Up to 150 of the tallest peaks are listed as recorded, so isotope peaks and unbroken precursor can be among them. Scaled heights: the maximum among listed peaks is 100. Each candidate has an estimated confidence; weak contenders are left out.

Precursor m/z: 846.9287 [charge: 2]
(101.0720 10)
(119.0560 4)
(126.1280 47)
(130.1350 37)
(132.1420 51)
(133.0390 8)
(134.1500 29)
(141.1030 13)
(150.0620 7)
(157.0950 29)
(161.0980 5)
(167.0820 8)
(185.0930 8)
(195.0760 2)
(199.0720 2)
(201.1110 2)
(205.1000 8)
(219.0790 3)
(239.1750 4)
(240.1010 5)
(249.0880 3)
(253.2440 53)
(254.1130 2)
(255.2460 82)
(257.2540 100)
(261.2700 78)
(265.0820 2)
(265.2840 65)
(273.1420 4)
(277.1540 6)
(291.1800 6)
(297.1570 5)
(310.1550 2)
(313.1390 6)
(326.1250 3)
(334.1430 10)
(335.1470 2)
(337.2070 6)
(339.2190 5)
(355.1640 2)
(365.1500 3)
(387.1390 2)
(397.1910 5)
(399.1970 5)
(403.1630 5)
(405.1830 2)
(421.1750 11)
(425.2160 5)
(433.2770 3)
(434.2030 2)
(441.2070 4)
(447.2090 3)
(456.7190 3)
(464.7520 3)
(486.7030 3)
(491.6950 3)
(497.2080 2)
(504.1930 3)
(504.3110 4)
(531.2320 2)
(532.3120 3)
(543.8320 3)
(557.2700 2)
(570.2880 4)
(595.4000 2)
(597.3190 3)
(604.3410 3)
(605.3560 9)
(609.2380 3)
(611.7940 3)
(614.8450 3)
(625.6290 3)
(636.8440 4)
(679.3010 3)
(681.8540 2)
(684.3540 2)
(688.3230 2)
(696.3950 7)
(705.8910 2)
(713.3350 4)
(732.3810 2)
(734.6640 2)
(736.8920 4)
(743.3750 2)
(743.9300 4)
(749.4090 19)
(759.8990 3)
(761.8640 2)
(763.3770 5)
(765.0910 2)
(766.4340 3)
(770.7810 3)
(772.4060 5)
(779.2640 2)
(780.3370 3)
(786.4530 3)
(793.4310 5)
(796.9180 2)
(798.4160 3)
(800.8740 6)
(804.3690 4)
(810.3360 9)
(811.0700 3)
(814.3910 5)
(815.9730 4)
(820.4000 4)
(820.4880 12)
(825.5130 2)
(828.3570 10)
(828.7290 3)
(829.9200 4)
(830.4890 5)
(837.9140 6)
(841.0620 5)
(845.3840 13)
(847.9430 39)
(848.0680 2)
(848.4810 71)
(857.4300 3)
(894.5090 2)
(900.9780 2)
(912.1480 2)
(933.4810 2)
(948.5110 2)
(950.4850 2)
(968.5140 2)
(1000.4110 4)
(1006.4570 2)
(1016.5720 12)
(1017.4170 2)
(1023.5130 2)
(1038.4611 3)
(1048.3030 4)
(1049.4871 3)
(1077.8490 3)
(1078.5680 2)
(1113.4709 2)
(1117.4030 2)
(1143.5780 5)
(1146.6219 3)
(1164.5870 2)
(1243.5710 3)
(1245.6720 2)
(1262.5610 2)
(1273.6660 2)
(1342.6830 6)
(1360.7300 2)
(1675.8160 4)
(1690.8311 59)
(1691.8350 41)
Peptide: (tmtpro)-QATSGVPAQQSPSM [strong]
Mods: a TMTpro tag on the N-terminus | Elemental formula: C64[13C]7H118N18[15N]2O25S | Error: -2.6 ppm | Matched intensity: 21% | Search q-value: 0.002
Labelled peaks:
- 334.1430: y3
- 421.1750: y4
- 433.2770: b1
- 504.3110: b2
- 605.3560: b3
- 749.4090: b5
- 1016.5720: b8
- 219.0790: y2-H2O
- 403.1630: y4-H2O
- 531.2320: y5-H2O
- 828.3570: y8-NH3
- 1243.5710: y13-NH3
- 732.3810: b5-NH3
- 1342.6830: b11-NH3
- 837.9140: precursor-H2O++
- 101.0720: imm. Q
- 126.1280: reporter
- 130.1350: reporter
- 132.1420: reporter
- 134.1500: reporter
- 335.1470: y3 isotope

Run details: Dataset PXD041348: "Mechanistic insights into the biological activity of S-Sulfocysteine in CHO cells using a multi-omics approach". In terms of species, the sample is from Cricetulus griseus. Experimental condition: run type: fraction series; strain: CHO-K1 GS; material: cells; extract: tryptic peptides, high pH reversed-phase fraction; fraction: fraction 2. For digestion, trypsin was used. Instrument: timsTOF Pro.